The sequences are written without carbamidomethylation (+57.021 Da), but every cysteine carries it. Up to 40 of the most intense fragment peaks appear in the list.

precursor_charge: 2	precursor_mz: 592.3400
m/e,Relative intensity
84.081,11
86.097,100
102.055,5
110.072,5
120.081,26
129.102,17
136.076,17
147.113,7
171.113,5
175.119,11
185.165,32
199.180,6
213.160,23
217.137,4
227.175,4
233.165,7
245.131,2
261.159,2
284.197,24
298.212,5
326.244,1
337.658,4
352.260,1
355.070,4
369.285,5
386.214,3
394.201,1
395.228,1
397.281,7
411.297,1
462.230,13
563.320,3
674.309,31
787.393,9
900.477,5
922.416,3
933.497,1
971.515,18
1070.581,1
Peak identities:
175.119  y1 +R
462.230  y4 +TGE
674.309  y6 +PD
337.658  y6²⁺
787.393  y7 +L
394.201  y7²⁺
900.477  y8 +L
971.515  y9 +A
1070.581  y10 +V
213.160  b2 +IV
284.197  b3 +A
397.281  b4 +L
185.165  a2
369.285  a4
171.113  int. VA
199.180  int. LL-CO
227.175  int. LL
298.212  int. ALL
86.097  L/I immonium
102.055  E immonium
Call: IVALLPDTGER - 75% or none of these - 25%
Measured neutral mass: 1182.665 Da

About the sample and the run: Protein cleavage by trypsin. Instrument of acquisition: Q Exactive HF.